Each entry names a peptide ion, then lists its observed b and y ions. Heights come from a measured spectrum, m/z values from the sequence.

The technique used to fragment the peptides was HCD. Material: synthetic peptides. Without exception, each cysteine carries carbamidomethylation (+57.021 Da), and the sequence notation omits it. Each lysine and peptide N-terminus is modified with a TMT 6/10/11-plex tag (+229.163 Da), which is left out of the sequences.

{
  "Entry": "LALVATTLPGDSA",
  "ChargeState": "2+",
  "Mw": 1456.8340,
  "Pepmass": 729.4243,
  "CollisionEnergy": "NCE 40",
  "Mz": [177.09, 292.11, 343.25, 349.14, 414.29, 446.19, 527.38, 559.27, 626.44, 697.48, 798.53, 899.58],
  "RelativeIntensity": [8, 2, 28, 2, 60, 55, 100, 2, 69, 40, 17, 5],
  "annotation": ["y(2)", "y(3)", "b(1)", "y(4)", "b(2)", "y(5)", "b(3)", "y(6)", "b(4)", "b(5)", "b(6)", "b(7)"]
}

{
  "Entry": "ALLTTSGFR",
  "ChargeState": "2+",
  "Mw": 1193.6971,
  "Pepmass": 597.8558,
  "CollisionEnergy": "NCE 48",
  "Mz": [175.12, 301.21, 322.19, 379.21, 414.29, 466.24, 527.38, 567.29, 628.42, 668.34, 729.47, 781.42, 816.50, 873.52, 894.50],
  "RelativeIntensity": [75, 100, 5, 9, 96, 12, 51, 6, 18, 7, 5, 5, 3, 1, 4],
  "annotation": ["y(1)", "b(1)", "y(2)", "y(3)", "b(2)", "y(4)", "b(3)", "y(5)", "b(4)", "y(6)", "b(5)", "y(7)", "b(6)", "b(7)", "y(8)"]
}

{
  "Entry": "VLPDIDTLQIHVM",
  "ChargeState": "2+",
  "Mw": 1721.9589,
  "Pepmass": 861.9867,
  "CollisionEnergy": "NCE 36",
  "Mz": [150.06, 249.13, 329.24, 386.19, 442.32, 499.27, 627.33, 654.40, 737.93, 767.49, 787.46, 841.46, 882.51, 983.56, 1096.65, 1224.70, 1281.65, 1337.79],
  "RelativeIntensity": [2, 7, 74, 57, 100, 7, 7, 68, 12, 27, 3, 2, 55, 41, 30, 50, 2, 17],
  "annotation": ["y(1)", "y(2)", "b(1)", "y(3)", "b(2)", "y(4)", "y(5)", "b(4)", "b(11)++", "b(5)", "b(12)++", "y(7)", "b(6)", "b(7)", "b(8)", "b(9)", "y(11)", "b(10)"]
}

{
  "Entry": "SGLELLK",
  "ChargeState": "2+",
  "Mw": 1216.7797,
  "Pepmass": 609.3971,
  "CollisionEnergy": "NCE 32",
  "Mz": [317.20, 374.22, 376.28, 487.31, 489.36, 602.44, 616.35, 729.43, 731.49, 842.52, 844.57, 901.59],
  "RelativeIntensity": [45, 29, 98, 45, 53, 78, 100, 78, 57, 69, 19, 56],
  "annotation": ["b(1)", "b(2)", "y(1)", "b(3)", "y(2)", "y(3)", "b(4)", "b(5)", "y(4)", "b(6)", "y(5)", "y(6)"]
}

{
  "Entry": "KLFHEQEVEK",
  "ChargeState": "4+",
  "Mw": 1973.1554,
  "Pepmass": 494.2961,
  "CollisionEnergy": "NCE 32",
  "Mz": [294.22, 302.70, 328.88, 350.76, 371.90, 376.28, 414.59, 424.29, 457.60, 490.62, 492.82, 505.32, 533.64, 557.34, 604.39, 621.37, 685.90, 700.51, 733.43, 735.43, 847.58, 861.49],
  "RelativeIntensity": [1, 3, 12, 5, 21, 42, 67, 35, 73, 12, 72, 100, 3, 65, 45, 23, 33, 2, 30, 4, 4, 4],
  "annotation": ["b(1)++", "y(3)++", "b(4)+++", "b(2)++", "b(5)+++", "y(1)", "b(6)+++", "b(3)++", "b(7)+++", "b(8)+++", "b(4)++", "y(2)", "b(9)+++", "b(5)++", "y(3)", "b(6)++", "b(7)++", "b(2)", "y(4)", "b(8)++", "b(3)", "y(5)"]
}

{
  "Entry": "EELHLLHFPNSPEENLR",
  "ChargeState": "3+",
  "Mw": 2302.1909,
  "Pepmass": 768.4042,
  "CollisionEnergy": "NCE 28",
  "Mz": [175.12, 369.70, 402.25, 426.24, 482.79, 488.26, 528.26, 531.29, 551.32, 601.34, 601.79, 624.85, 670.32, 673.38, 726.87, 730.40, 738.40, 757.38, 773.91, 783.41, 844.42, 851.48, 886.96, 908.48, 951.48, 958.46, 964.57, 1008.50, 1055.51, 1065.05, 1101.63, 1202.58, 1248.69, 1339.64, 1452.72],
  "RelativeIntensity": [2, 16, 3, 23, 20, 4, 7, 4, 95, 5, 11, 88, 22, 2, 5, 4, 14, 10, 5, 2, 4, 17, 2, 2, 2, 4, 31, 1, 100, 1, 5, 24, 1, 6, 1],
  "annotation": ["y(1)", "b(4)++", "y(3)", "b(5)++", "b(6)++", "b(2)", "y(9)++", "y(4)", "b(7)++", "b(3)", "y(10)++", "b(8)++", "y(11)++", "b(9)++", "y(12)++", "b(10)++", "b(4)", "y(6)", "b(11)++", "y(13)++", "y(7)", "b(5)", "b(13)++", "y(15)++", "b(14)++", "y(8)", "b(6)", "b(15)++", "y(9)", "b(16)++", "b(7)", "y(10)", "b(8)", "y(11)", "y(12)"]
}

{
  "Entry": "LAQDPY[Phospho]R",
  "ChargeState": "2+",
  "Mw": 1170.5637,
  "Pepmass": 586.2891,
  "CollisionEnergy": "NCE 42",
  "Mz": [175.12, 343.25, 414.29, 418.15, 515.20, 542.35, 630.23, 657.38, 754.43, 829.32],
  "RelativeIntensity": [46, 18, 12, 5, 100, 12, 2, 54, 2, 4],
  "annotation": ["y(1)", "b(1)", "b(2)", "y(2)", "y(3)", "b(3)", "y(4)", "b(4)", "b(5)", "y(6)"]
}

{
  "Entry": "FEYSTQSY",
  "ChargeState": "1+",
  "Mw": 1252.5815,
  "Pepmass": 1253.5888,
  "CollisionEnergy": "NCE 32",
  "Mz": [182.08, 377.24, 498.22, 506.28, 669.34, 756.38, 857.42, 985.48, 1072.51],
  "RelativeIntensity": [2, 31, 1, 100, 62, 60, 34, 39, 19],
  "annotation": ["y(1)", "b(1)", "y(4)", "b(2)", "b(3)", "b(4)", "b(5)", "b(6)", "b(7)"]
}

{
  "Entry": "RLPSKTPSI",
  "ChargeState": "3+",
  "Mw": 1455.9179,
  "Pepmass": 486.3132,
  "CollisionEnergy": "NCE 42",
  "Mz": [132.10, 193.64, 219.13, 250.18, 298.71, 316.19, 342.22, 386.27, 417.23, 499.36, 520.85, 571.38, 619.90, 663.42, 683.44, 774.49, 861.52, 958.58, 1071.66],
  "RelativeIntensity": [20, 81, 53, 6, 5, 100, 13, 42, 13, 14, 18, 22, 5, 3, 20, 3, 4, 14, 3],
  "annotation": ["y(1)", "b(1)++", "y(2)", "b(2)++", "b(3)++", "y(3)", "b(4)++", "b(1)", "y(4)", "b(2)", "b(5)++", "b(6)++", "b(7)++", "b(8)++", "b(4)", "y(5)", "y(6)", "y(7)", "y(8)"]
}

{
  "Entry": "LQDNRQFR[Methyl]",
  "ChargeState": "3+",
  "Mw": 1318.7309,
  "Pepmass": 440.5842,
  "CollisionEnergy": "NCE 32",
  "Mz": [189.13, 336.20, 343.25, 367.71, 428.75, 464.26, 471.31, 489.25, 492.77, 566.31, 586.34, 700.38],
  "RelativeIntensity": [6, 2, 5, 100, 2, 4, 5, 2, 2, 2, 42, 1],
  "annotation": ["y(1)", "y(2)", "b(1)", "y(5)++", "b(5)++", "y(3)", "b(2)", "y(7)++", "b(6)++", "b(7)++", "b(3)", "b(4)"]
}